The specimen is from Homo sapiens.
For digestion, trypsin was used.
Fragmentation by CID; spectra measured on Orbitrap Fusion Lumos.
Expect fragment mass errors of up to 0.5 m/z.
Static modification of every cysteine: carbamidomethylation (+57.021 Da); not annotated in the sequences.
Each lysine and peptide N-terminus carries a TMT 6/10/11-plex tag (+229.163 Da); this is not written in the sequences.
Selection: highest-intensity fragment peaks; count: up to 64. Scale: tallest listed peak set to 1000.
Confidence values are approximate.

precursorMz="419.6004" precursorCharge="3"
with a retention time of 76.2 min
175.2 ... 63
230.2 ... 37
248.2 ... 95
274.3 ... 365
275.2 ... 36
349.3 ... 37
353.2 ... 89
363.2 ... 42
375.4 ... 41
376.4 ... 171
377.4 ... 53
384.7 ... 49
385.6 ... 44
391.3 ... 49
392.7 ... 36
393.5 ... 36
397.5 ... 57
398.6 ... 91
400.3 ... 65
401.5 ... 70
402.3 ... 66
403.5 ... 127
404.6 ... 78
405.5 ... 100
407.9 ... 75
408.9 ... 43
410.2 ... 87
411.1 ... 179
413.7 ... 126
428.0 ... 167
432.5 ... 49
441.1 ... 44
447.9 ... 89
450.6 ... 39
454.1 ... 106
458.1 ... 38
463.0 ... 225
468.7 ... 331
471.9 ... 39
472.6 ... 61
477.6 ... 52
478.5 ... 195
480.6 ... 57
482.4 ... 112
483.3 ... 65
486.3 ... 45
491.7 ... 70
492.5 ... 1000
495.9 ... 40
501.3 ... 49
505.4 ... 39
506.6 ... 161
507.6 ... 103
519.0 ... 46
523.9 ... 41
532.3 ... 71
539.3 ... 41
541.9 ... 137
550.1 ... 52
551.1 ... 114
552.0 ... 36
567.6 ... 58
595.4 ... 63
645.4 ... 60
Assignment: RIILEEVR
Certainty: 0.99
Intensity explained: 33% | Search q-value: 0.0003 | Precursor neutral mass: 1255.779 Da | Stretches of unproven order: R1-I3
Matched peaks: y1 175.2, y2 274.3, y3 403.5, y4 532.3, y5 645.4, b6^2 492.5, b7^2 541.9, b2-17 482.4, prec-18^3 413.7